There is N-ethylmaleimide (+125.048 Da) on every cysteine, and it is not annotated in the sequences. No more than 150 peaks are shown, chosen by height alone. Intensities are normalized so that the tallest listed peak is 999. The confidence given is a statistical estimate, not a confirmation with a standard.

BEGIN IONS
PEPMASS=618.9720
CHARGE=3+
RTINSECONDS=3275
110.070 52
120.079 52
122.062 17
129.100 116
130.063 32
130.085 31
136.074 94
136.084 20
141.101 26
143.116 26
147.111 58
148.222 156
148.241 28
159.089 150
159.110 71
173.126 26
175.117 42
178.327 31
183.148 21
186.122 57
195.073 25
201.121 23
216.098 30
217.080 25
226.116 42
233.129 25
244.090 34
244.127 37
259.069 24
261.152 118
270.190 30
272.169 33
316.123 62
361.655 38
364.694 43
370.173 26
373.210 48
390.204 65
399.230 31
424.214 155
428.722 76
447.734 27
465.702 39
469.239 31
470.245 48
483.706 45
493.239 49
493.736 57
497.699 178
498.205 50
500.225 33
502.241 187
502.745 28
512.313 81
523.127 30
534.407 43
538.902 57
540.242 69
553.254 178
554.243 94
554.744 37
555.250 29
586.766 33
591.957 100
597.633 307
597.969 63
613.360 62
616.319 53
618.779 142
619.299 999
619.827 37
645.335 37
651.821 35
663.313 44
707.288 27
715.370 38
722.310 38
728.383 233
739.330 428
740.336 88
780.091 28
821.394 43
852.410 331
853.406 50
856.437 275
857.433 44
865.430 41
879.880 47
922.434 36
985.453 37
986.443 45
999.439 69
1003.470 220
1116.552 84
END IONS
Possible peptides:
1. LREITDQM(+15.99)LWEYNK - 99%
Mods: oxidation on M8
Chemical formula: C82H127N21O26S
Cleavages seen: 12 of 13
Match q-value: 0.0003
Precursor neutral mass: 1853.894 Da
Stretches of unproven order: L1-R2
Explained peaks:
| m/z | ion |
|---|---|
| 147.111 | y1 |
| 261.152 | y2 |
| 424.214 | y3 |
| 553.254 | y4 |
| 739.330 | y5 |
| 370.173 | y5^2+ |
| 852.410 | y6 |
| 999.439 | y7 |
| 500.225 | y7^2+ |
| 270.190 | b2 |
| 399.230 | b3 |
| 512.313 | b4 |
| 613.360 | b5 |
| 728.383 | b6 |
| 364.694 | b6^2+ |
| 856.437 | b7 |
| 428.722 | b7^2+ |
| 1003.470 | b8 |
| 502.241 | b8^2+ |
| 1116.552 | b9 |
| 651.821 | b10^2+ |
| 129.100 | y1-18 |
| 130.085 | y1-17 |
| 244.127 | y2-17 |
| 722.310 | y5-17 |
| 361.655 | y5-17^2+ |
| 985.453 | b8-18 |
| 986.443 | b8-17 |
| 493.239 | b8-18^2+ |
| 493.736 | b8-17^2+ |
| 597.633 | parent-64^3+ |
| 217.080 | int(TD) |
| 244.090 | int(DQ) |
| 316.123 | int(WE) |
| 136.074 | Y immonium |
| 159.089 | W immonium |
| 502.745 | b8^2+ iso1 |
| 597.969 | parent-64^3+ iso1 |
| 740.336 | y5 iso1 |
| 857.433 | b7 iso1 |

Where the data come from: The study's record names Yarrowia lipolytica and Rhodotorula toruloides. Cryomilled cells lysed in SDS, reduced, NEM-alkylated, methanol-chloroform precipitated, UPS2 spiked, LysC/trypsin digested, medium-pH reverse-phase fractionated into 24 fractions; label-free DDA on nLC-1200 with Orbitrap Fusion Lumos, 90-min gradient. Recorded for this sample: strain: IFO0880; material: cells; method: label-free data-dependent acquisition, Orbitrap Fusion Lumos. The protein sample was treated with trypsin for digestion. Fragmentation technique: HCD.